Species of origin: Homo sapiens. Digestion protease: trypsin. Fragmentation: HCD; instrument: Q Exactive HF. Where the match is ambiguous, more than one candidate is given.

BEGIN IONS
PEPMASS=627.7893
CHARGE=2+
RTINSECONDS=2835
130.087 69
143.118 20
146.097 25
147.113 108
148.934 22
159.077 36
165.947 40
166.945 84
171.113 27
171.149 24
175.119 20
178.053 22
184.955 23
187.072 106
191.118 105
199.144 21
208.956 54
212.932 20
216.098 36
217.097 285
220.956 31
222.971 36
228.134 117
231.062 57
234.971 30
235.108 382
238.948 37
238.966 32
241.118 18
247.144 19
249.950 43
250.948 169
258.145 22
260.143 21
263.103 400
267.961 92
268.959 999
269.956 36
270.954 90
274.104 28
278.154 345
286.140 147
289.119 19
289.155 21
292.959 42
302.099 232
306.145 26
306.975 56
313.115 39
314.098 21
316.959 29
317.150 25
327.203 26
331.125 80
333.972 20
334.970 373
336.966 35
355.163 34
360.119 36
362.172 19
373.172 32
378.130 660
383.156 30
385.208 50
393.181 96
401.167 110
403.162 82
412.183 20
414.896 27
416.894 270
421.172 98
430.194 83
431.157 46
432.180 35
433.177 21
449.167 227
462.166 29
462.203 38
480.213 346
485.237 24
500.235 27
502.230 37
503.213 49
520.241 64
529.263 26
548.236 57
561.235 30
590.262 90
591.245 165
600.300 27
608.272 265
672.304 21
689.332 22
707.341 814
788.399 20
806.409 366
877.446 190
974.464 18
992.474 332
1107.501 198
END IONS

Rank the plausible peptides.
1) FDDAVVQSDMK (0.99)

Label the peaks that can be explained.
[(130.087, "y1-NH3"), (143.118, "internal-AV-CO"), (147.113, "y1"), (159.077, "internal-DA-CO"), (171.113, "internal-AV"), (171.149, "internal-VV-CO"), (187.072, "internal-DA"), (199.144, "internal-VV"), (216.098, "internal-QS"), (228.134, "internal-VQ"), (231.062, "internal-DD"), (235.108, "a2"), (260.143, "y2-H2O"), (263.103, "b2"), (278.154, "y2"), (286.140, "internal-DAV"), (302.099, "internal-DDA"), (313.115, "internal-QSD-H2O"), (327.203, "internal-VVQ"), (331.125, "internal-QSD"), (360.119, "b3-H2O"), (378.130, "b3"), (385.208, "internal-DAVV"), (393.181, "y3"), (401.167, "internal-DDAV"), (421.172, "a4"), (430.194, "internal-VQSD"), (431.157, "b4-H2O"), (449.167, "b4"), (462.166, "internal-QSDM"), (462.203, "y4-H2O"), (480.213, "y4"), (520.241, "a5"), (548.236, "b5"), (590.262, "y5-H2O"), (591.245, "y5-NH3"), (608.272, "y5"), (689.332, "y6-H2O"), (707.341, "y6"), (788.399, "y7-H2O"), (806.409, "y7"), (877.446, "y8"), (974.464, "y9-H2O"), (992.474, "y9"), (1107.501, "y10")]